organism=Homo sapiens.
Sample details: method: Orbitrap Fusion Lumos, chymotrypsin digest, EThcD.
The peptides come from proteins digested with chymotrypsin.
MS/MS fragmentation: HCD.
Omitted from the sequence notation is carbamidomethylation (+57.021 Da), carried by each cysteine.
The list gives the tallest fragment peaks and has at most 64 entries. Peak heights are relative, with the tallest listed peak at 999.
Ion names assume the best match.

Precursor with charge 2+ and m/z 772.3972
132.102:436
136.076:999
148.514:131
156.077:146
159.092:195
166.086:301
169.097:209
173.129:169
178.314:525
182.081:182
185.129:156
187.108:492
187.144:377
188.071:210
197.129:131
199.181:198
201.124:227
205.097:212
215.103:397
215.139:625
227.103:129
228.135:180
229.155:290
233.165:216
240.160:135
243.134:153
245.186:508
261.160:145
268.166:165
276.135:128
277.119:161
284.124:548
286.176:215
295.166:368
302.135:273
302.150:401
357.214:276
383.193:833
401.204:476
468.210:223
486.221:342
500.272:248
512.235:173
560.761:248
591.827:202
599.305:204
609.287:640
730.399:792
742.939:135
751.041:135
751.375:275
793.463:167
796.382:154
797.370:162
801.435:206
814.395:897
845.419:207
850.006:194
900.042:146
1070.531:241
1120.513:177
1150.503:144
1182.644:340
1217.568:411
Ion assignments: 132.102 is y1 | 187.108 is a2 | 215.103 is b2 | 245.186 is y2 | 268.166 is int. VSV-H2O | 284.124 is b3-H2O | 286.176 is int. VSV | 302.135 is b3 | 383.193 is b4-H2O | 401.204 is b4 | 486.221 is int. PTGTE | 500.272 is b5 | 599.305 is int. PTGTEL | 730.399 is y7 | 796.382 is b8-H2O | 797.370 is b8-NH3 | 801.435 is y8 | 814.395 is b8
Suggested sequence: DVSVVENAPTGTELL
Confidence: 0.99
Elemental formula: C66H110N16O26; Explained intensity: 39%; Cleavages seen: 8 of 14; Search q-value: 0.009; Protein match: Protocadherin Fat 4 (FAT4, Q6V0I7); Precursor neutral mass: 1542.780 Da; Residues whose order the peaks leave open: D1-V2, E6-N7, P9-E13